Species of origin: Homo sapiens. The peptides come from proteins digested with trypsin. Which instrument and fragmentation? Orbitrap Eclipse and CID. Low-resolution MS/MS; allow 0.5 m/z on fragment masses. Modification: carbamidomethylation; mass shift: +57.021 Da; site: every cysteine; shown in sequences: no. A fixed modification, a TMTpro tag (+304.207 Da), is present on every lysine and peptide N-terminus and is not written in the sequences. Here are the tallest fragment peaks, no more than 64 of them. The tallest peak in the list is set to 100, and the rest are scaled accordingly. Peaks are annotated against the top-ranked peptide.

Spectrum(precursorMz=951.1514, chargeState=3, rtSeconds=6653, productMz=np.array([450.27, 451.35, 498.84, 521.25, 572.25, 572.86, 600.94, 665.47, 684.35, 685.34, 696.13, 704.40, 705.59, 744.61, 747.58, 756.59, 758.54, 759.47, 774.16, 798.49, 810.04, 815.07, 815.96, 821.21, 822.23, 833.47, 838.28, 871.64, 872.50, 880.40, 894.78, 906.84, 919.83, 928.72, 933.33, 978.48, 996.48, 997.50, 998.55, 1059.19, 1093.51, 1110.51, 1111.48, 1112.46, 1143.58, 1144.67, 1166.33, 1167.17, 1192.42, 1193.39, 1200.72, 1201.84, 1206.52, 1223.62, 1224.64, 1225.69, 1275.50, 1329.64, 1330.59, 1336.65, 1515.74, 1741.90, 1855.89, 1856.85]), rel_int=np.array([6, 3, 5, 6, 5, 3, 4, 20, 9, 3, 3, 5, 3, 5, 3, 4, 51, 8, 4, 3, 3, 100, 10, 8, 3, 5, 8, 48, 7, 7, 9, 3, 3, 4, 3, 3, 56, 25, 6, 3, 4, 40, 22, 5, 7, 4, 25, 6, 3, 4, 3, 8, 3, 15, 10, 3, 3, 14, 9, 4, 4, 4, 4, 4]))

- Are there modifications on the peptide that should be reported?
  No, nothing to report.

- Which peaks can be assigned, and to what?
  450.27 (y3+), 521.25 (y4+), 665.47 (b9++), 684.35 (y5+), 685.34 (y5+ iso1), 704.40 (b4+), 705.59 (b4+ iso1), 758.54 (b10++), 798.49 (y6+), 815.07 (b11++), 833.47 (b5+), 871.64 (b12++), 996.48 (y8+ or b6+), 1093.51 (y9-NH3+), 1110.51 (y9+), 1111.48 (y9+ iso1), 1143.58 (b7+), 1144.67 (b7+ iso1), 1166.33 (b17++), 1200.72 (b8+), 1223.62 (y10+ or y20++), 1329.64 (b9+), 1330.59 (b9+ iso1), 1336.65 (y11+), 1515.74 (b10+), 1741.90 (b12+)

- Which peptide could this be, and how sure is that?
  TQAVEYFGEWILNPTNYAFQR
How sure: almost certain, 99%
Next best: none close

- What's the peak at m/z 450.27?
  m/z 450.27, ion y3+, the last 3 residues (FQR), charge 1+.